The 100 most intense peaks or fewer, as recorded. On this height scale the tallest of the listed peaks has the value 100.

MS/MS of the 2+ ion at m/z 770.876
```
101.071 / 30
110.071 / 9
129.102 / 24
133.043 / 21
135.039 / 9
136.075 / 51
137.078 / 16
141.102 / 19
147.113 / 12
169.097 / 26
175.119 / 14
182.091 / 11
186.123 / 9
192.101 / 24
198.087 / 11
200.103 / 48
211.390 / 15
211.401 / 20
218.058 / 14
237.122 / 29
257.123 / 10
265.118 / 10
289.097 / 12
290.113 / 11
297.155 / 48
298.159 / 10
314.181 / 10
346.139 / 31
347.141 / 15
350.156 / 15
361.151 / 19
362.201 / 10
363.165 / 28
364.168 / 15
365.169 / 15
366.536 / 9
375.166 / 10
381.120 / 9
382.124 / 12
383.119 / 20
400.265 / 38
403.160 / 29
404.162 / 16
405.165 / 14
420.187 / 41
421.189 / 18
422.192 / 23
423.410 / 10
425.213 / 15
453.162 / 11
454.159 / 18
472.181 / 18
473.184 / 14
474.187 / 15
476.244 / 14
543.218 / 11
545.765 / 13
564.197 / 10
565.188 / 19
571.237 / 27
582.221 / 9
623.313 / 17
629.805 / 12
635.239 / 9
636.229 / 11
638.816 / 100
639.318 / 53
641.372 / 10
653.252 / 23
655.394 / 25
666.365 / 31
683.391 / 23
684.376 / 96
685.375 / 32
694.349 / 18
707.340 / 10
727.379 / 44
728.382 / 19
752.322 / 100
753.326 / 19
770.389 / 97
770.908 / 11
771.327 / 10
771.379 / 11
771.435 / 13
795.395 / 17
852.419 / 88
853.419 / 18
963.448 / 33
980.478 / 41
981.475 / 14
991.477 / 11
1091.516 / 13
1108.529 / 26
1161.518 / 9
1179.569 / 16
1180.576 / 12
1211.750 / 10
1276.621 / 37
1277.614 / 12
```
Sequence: YTPAQQGTAFNSGAK - very high, 99%
Chemical formula: C67H101N19O23
Explained intensity: 38%
Observed mass: 1539.737 Da
What each peak is: 101.07 = imm(Q), 129.10 = y1-18, 136.08 = imm(Y), 147.11 = y1, 237.12 = a2, 265.12 = b2, 297.16 = PAQ internal, 298.16 = PAQ internal M+1, 362.20 = y4, 420.19 = AFNS internal, 421.19 = AFNS internal M+1, 425.21 = PAQQ internal, 476.24 = y5, 545.77 = y11-18^2, 623.31 = y6, 629.81 = y13-18^2, 638.82 = y13^2, 639.32 = y13^2 M+1, 694.35 = y7, 795.40 = y8, 852.42 = y9, 853.42 = y9 M+1, 963.45 = y10-17, 980.48 = y10, 981.48 = y10 M+1, 1091.52 = y11-17, 1108.53 = y11, 1161.52 = b11-18, 1179.57 = y12, 1180.58 = y12 M+1, 1276.62 = y13, 1277.61 = y13 M+1

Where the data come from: Sample source (organism): Actinia fragacea. Sample details: material: nematocysts; extract: SDT buffer protein extract, trypsin digest. The digest was prepared with trypsin. What were the spectra measured on? Q Exactive HF.